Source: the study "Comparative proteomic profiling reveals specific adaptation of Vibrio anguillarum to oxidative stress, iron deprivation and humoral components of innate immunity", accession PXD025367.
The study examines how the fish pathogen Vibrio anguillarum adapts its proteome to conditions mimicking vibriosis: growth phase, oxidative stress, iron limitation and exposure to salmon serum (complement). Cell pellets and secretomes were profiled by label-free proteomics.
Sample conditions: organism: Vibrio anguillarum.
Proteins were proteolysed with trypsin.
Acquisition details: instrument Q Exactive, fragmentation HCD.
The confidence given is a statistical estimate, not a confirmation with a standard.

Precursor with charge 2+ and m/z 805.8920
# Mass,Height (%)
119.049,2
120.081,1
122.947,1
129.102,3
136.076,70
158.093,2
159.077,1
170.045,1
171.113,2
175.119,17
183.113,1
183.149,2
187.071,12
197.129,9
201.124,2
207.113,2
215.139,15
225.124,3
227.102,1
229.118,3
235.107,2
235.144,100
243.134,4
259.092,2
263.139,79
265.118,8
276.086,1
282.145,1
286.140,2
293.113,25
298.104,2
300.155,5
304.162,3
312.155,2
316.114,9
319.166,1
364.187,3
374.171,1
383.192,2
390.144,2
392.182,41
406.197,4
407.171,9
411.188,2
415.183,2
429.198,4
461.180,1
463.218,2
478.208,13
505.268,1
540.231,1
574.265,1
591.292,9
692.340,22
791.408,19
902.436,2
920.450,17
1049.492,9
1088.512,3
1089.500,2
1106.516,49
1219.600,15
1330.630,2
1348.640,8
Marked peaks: 175.119 = y1, 304.162 = y2, 407.171 = y3, 478.208 = y4, 591.292 = y5, 692.340 = y6, 791.408 = y7, 920.450 = y8, 1049.492 = y9, 1106.516 = y10, 1219.600 = y11, 1348.640 = y12, 263.139 = b2, 392.182 = b3, 505.268 = b4, 158.093 = y1-NH3, 390.144 = y3-NH3, 461.180 = y4-NH3, 574.265 = y5-NH3, 902.436 = y8-H2O, 1088.512 = y10-H2O, 1330.630 = y12-H2O, 374.171 = b3-H2O, 235.144 = a2, 364.187 = a3, 159.077 = internal GE-CO, 171.113 = internal IG, 183.113 = internal VT-H2O, 187.071 = internal GE, 197.129 = internal TL-H2O, 201.124 = internal VT, 215.139 = internal TL, 225.124 = internal EI-H2O, 229.118 = internal EV, 243.134 = internal EI, 259.092 = internal EE, 265.118 = internal YE-CO, 282.145 = internal EIG-H2O, 293.113 = internal YE, 298.104 = internal GEE-H2O, 300.155 = internal EIG, 316.114 = internal GEE, 406.197 = internal YEI, 415.183 = internal GEEV, 429.198 = internal EIGE, 463.218 = internal YEIG, 136.076 = Imm-Y
Best hit: VYEIGEEVTLACER
How sure: 99%
Modifications: none; Molecular formula: C69H111N17O25S; Explained intensity: 95%; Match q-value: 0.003; Precursor neutral mass: 1609.769 Da; Stretches of unproven order: V1-Y2